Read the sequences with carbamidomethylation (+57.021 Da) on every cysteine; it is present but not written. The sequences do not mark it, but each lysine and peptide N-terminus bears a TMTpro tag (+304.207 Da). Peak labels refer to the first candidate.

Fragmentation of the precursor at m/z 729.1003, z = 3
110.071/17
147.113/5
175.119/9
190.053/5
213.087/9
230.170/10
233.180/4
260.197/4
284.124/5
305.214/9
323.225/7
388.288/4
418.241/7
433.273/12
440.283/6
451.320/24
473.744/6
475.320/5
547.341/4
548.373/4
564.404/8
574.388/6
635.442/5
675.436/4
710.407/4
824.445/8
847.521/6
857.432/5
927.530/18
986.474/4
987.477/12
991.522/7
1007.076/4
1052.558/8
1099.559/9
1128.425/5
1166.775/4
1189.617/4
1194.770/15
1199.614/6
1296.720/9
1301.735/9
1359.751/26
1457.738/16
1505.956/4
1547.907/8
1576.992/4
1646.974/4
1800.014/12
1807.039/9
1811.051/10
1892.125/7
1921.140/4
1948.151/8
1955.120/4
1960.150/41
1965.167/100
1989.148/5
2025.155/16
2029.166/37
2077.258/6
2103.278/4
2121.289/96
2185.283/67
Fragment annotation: y1 +R at 175.119, y9 at 991.522, b2 +GL at 475.320, b3 +V at 574.388, b4 +T at 675.436, b6 +SK at 1194.770, b9 +PTL at 1505.956, b10 +A at 1576.992, y9-CH4SO at 927.530, y12-CH4SO at 1547.907, y13-CH4SO at 1646.974, a6 at 1166.775, precursor at 2185.283, cleaved tag at 305.214
ID: GLVTSKPTLATM(+15.99)SVR
Assignment confidence: 0.90
Modified residues: oxidation on M12
Chemical formula: C83[13C]14H171N21[15N]4O28S
Intensity explained: 20%
Bonds covered: 7 of 14
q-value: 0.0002
Taxon: Rattus norvegicus
Precursor neutral mass: 2184.279 Da

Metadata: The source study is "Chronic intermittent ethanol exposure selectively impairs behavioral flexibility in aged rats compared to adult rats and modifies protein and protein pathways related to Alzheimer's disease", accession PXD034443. Sampled organism(s): Rattus norvegicus. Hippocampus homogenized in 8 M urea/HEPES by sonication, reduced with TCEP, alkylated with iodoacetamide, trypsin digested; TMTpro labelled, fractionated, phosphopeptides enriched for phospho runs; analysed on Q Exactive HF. Experimental condition: material: hippocampus; time: young adult (8 weeks old at start); tmt mix: ethanol gavage and water gavage rats; fraction: 22. Proteolysis: trypsin. Which instrument? Q Exactive HF.